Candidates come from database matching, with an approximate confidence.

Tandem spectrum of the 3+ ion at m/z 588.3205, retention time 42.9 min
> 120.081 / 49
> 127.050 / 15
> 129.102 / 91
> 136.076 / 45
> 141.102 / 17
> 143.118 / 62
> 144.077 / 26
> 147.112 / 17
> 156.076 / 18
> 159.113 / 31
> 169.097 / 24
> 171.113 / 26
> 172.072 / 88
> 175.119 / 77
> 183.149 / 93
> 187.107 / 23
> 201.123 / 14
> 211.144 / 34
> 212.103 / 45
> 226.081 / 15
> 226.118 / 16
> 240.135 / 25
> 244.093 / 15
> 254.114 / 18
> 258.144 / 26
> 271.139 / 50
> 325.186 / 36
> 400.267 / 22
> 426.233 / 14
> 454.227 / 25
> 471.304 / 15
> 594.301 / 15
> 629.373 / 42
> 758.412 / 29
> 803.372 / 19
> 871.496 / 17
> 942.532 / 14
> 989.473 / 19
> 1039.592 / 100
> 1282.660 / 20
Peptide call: NGVPINEPAIESAAPKR
Assignment confidence: 99%
Modifications: none
Mass error: +1.3 ppm
Intensity explained: 45%
Precursor neutral mass: 1761.940 Da
Ions assigned: y10 at 1039.592, b2 at 172.072, y1 at 175.119, b3 at 271.139, y6 at 629.373, internal-PIN at 325.186, y7 at 758.412, a2 at 144.077, internal-PINE at 454.227, internal-AAP at 240.135, y3 at 400.267, y12 at 1282.660, b3-NH3 at 254.114, y8 at 871.496, y4 at 471.304, y9 at 942.532

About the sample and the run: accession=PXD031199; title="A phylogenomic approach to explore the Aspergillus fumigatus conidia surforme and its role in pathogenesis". Experimental condition: material: conidial surface peptides (trypsin shaving); medium: potato dextrose agar. The proteins had been digested by trypsin. Mass spectrometer used: Q Exactive HF.